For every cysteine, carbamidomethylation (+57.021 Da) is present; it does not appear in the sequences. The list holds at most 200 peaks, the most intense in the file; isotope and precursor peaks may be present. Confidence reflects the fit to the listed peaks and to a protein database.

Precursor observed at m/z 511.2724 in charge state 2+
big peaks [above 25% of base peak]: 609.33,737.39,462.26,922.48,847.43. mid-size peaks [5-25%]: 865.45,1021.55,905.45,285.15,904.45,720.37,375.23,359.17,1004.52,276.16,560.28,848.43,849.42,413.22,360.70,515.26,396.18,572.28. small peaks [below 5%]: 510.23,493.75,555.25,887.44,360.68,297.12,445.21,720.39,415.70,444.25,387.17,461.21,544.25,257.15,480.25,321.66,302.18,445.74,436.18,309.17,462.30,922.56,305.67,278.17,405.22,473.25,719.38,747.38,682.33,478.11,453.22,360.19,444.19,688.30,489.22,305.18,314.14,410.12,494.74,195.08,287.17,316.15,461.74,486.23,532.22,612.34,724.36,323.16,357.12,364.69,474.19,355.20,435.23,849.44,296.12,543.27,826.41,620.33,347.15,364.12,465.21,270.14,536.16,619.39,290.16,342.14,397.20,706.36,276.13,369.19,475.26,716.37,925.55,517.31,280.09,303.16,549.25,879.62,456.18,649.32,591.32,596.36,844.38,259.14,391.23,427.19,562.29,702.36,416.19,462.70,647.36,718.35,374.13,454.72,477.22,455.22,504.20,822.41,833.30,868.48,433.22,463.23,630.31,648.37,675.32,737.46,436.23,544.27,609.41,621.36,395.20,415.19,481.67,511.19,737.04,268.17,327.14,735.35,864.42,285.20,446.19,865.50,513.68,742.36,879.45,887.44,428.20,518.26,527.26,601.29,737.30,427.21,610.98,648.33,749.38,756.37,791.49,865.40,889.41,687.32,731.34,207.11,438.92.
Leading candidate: VGQQFSVTR (0.99)
Molecular formula: C44H72N14O14; Calculated monoisotopic mass: 1020.5352 Da; Precursor error: -4.9 ppm; Matched intensity: 64%; Bonds covered: 8 of 8; Protein's organism: Caulobacter vibrioides; Measured neutral mass: 1020.530 Da; Peptide ends: one end was not made by the enzyme; Order taken from the database: none
Marked peaks:
m/z 259.14: y2-NH3
m/z 276.13: internal QF
m/z 276.16: y2
m/z 285.15: b3
m/z 305.18: y5^2+
m/z 314.14: internal GQQ
m/z 360.19: y6-H2O^2+
m/z 360.68: y6-NH3^2+
m/z 375.23: y3
m/z 395.20: b4-H2O
m/z 396.18: b4-NH3
m/z 413.22: b4
m/z 444.25: y4-H2O
m/z 453.22: y8-NH3^2+
m/z 461.21: internal GQQF
m/z 461.74: y8^2+
m/z 462.26: y4
m/z 560.28: b5
m/z 591.32: y5-H2O
m/z 609.33: y5
m/z 719.38: y6-H2O
m/z 720.37: y6-NH3
m/z 737.39: y6
m/z 847.43: b8
m/z 848.43: b8 iso1
m/z 849.44: b8 iso2
m/z 865.45: y7
m/z 904.45: y8-H2O
m/z 905.45: y8-NH3
m/z 922.48: y8
m/z 1021.55: prec

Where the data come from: This sample is of Caulobacter vibrioides NA1000 origin. Experimental condition: strain: NA1000; medium: PYE. Digestion was done with trypsin. Analysis was carried out on timsTOF Pro.